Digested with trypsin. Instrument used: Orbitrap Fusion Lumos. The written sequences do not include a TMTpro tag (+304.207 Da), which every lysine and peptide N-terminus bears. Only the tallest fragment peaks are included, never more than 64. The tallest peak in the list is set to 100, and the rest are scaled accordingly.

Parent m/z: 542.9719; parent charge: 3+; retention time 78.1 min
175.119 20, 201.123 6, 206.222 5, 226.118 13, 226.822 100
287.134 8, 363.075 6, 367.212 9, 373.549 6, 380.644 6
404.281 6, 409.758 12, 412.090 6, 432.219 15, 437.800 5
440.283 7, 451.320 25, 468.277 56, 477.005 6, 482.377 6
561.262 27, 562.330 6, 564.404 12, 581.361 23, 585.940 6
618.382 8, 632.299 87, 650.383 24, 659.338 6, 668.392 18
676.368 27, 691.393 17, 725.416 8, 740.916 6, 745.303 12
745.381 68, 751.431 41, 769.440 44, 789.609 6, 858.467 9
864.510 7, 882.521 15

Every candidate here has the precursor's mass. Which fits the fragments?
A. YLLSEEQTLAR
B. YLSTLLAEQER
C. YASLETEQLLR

B. The counts of b and y ions that match are 3 for A, 11 for B and 2 for C.

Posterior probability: 0.99
Ions assigned: 175.119 y1+, 201.123 LS internal, 287.134 y2-NH3+, 432.219 y3+, 440.283 a1+, 468.277 b1+, 561.262 y4+, 581.361 b2+, 632.299 y5+, 650.383 b3-H2O+, 668.392 b3+, 745.381 y6+, 751.431 b4-H2O+, 769.440 b4+, 858.467 y7+, 864.510 b5-H2O+, 882.521 b5+